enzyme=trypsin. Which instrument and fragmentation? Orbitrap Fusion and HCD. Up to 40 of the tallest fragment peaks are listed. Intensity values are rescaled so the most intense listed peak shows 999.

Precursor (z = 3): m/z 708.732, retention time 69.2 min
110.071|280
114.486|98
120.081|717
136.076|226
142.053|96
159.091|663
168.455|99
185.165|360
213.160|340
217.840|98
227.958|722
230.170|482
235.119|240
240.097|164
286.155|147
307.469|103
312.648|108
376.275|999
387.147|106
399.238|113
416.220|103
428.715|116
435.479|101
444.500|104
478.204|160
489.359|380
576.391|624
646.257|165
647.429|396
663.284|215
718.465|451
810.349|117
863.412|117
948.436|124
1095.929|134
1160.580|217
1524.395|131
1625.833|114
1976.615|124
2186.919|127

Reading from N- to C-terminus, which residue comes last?
Lysine, written K.

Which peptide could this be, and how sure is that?
LVWVPHENQGFVAASIK[+229.1629] (firm, 99%)

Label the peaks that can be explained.
376.275 is y1, 489.359 is y2, 576.391 is y3, 647.429 is y4, 718.465 is y5, 213.160 is b2, 399.238 is b3, 1160.580 is b10, 185.165 is a2, 235.119 is internal PH, 286.155 is internal VW, 478.204 is internal PHEN, 663.284 is internal PHENQG, 110.071 is H immonium, 120.081 is F immonium, 159.091 is W immonium, 230.170 is tag ion

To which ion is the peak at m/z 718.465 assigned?
Peak m/z 718.465 -> y5: the last 5 residues (AASIK), charge 1+.

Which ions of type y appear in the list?
y1, y2, y3, y4 and y5.

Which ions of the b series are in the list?
b2, b3 and b10.

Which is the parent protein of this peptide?
Myosin heavy chain, non-muscle (zip, Q99323), residues 82 to 98 (not unique: other genes encoding it, 3).